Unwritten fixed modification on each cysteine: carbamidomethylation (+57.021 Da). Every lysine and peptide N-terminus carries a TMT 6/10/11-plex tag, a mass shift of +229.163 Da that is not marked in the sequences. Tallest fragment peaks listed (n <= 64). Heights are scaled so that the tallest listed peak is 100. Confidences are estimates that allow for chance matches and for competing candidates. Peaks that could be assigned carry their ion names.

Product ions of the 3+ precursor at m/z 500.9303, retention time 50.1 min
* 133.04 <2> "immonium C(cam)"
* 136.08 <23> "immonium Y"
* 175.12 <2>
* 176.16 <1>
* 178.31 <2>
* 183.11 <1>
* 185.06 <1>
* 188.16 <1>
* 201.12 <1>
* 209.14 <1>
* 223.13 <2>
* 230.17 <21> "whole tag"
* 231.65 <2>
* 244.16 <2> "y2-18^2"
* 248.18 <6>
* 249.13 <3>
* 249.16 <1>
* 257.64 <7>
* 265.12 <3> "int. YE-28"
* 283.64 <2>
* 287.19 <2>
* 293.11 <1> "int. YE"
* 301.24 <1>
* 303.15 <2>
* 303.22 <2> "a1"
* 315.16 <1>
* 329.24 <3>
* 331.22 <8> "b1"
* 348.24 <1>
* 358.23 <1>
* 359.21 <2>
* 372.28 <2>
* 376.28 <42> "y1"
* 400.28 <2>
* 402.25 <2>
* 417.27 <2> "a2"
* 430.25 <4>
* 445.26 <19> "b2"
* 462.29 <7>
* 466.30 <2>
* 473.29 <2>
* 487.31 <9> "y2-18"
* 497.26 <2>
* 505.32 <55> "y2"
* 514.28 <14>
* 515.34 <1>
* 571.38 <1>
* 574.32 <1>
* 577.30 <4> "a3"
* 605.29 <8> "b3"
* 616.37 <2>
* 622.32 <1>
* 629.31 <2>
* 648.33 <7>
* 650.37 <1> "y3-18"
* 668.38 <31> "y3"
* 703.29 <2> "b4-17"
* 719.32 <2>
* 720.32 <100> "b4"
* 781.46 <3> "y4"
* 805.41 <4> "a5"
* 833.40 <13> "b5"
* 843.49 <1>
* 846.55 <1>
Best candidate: TNCDLYEK
ID confidence: firm
Molecular formula: C59[13C]8H107N13[15N]2O21S; Theoretical neutral mass: 1499.7696 Da; Precursor error: -0.3 ppm; Matched intensity: 77%; Backbone bonds with an ion: 7 of 7; Measured neutral mass: 1499.769 Da

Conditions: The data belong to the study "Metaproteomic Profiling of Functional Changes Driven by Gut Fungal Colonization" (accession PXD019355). Source species: Mus musculus. Sample conditions: material: jejunal tissue. Protein cleavage by trypsin. Fragmentation by HCD; spectra measured on Orbitrap Fusion Lumos.